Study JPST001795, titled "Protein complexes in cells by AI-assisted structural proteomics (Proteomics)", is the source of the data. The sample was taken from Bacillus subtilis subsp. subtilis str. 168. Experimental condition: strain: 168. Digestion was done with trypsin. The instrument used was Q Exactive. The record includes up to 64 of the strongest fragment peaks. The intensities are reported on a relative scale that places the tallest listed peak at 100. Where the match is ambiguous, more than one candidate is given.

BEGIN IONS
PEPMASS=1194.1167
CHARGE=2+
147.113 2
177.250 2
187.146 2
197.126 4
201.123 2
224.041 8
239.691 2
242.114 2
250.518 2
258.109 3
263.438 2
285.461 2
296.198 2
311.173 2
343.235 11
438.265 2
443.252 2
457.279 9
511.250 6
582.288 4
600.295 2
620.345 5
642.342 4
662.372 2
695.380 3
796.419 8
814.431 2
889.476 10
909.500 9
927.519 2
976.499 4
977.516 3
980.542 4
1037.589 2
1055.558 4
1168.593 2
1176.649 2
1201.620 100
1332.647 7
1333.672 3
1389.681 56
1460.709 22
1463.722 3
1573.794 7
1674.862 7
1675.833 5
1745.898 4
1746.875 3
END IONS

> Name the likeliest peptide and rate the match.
{"LTVEQAATLAGMPQSPTAYNPVK": "firm, 99%"}

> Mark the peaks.
147.113 y1, 343.235 y3, 457.279 y4, 620.345 y5, 889.476 y8, 976.499 y9, 1201.620 y11, 1332.647 y12, 1389.681 y13, 1460.709 y14, 1573.794 y15, 1674.862 y16, 1745.898 y17, 443.252 b4, 642.342 b6, 814.431 b8, 927.519 b9, 1055.558 b11, 197.126 b2-H2O, 296.198 b3-H2O, 695.380 b7-H2O, 796.419 b8-H2O, 909.500 b9-H2O, 980.542 b10-H2O, 1168.593 b12-H2O, 187.146 a2, 201.123 internal TV, 258.109 internal EQ, 311.173 internal NPV, 511.250 internal PQSPT, 582.288 internal PQSPTA

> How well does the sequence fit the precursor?
The theoretical m/z is 1194.1174, which gives an error of -0.6 ppm.

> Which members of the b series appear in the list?
b4, b6, b8, b9 and b11.

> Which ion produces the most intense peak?
The ion y11 gives the peak at m/z 1201.620; it corresponds to the last 11 residues (PQSPTAYNPVK), charge 1+.

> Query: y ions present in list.
y1, y3, y4, y5, y8, y9, y11, y12, y13, y14, y15, y16 and y17.